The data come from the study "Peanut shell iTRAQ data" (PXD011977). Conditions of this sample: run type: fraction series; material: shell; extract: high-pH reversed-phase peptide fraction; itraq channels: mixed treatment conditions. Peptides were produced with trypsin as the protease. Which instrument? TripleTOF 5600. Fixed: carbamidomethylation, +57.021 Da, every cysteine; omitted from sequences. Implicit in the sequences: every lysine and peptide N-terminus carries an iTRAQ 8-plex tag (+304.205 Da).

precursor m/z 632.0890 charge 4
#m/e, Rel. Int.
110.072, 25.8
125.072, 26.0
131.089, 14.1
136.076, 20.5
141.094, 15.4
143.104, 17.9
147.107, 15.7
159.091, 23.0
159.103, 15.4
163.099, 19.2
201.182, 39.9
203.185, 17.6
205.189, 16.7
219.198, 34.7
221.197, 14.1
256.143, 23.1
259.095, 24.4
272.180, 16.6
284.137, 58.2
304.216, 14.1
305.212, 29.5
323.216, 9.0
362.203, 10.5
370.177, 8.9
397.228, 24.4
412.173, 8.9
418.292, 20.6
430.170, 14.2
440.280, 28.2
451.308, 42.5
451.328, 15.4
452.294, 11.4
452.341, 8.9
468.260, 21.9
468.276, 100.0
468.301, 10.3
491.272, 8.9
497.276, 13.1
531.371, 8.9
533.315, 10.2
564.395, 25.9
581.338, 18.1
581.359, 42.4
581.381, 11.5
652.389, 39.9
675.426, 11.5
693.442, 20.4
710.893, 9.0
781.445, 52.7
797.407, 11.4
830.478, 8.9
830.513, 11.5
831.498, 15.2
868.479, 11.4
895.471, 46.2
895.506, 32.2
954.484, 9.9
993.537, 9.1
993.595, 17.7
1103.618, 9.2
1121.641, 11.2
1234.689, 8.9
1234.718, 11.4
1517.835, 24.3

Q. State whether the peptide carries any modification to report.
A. No modification to report.

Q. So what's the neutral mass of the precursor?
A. The m/z less the proton mass (1.00728), all multiplied by 4, is 2524.327 Da.

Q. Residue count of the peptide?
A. A total of 15 residues.

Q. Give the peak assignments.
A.
imm H: 110.072
imm Y: 136.076
imm W: 159.091
PW-CO internal: 256.143
PW internal: 284.137
intact tag: 305.212
LPW internal: 397.228
YHE internal: 430.170
a1+: 440.280
y1+: 451.328
b1+: 468.276
y5++: 497.276
y2+: 564.395
b2+: 581.359
b3+: 652.389
y3-H2O+: 675.426
y3+: 693.442
y8++: 710.893
b4+: 781.445
y4+: 830.513
b5+: 895.471
y5+: 993.595
y6-H2O+: 1103.618
y6+: 1121.641
y7+: 1234.718
y9+: 1517.835

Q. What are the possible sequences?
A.
1. YIAENLPWIQYHELK (prob. 0.99)

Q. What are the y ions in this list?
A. y1, y2, y3, y4, y5, y6, y7, y8 and y9.